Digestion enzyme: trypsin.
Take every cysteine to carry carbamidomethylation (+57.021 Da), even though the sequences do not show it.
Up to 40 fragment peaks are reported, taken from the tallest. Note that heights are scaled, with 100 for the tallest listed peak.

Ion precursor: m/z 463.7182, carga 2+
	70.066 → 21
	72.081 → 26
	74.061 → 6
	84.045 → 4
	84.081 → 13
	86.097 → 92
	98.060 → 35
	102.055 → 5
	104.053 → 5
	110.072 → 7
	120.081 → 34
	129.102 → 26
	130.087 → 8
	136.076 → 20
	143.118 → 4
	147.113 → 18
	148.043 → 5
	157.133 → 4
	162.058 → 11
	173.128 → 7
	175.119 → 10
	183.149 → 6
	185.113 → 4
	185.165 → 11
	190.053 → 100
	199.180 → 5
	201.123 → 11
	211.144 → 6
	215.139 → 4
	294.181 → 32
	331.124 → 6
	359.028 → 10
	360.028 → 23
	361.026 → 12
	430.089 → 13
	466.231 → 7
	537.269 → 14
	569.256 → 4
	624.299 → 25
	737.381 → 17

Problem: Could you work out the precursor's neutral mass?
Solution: Taking the proton mass 1.00728 off the m/z and then multiplying by 2 gives 925.422 Da.

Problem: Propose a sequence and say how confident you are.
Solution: [Acetyl]-M[Oxidation]ISAGDFK (confidence 0.99)

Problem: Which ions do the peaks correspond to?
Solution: 147.113 = y1 | 294.181 = y2 | 466.231 = y4 | 537.269 = y5 | 624.299 = y6 | 737.381 = y7 | 190.053 = b1 | 129.102 = y1-H2O | 130.087 = y1-NH3 | 569.256 = b6-CH4SO | 162.058 = a1 | 173.128 = int IS-CO | 201.123 = int IS | 331.124 = int SAGD | 84.081 = immonium K-NH3 | 86.097 = immonium L/I | 104.053 = immonium M | 120.081 = immonium F

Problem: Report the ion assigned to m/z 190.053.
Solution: mz=190.053; ion=b1; description=the first residue (M), charge 1+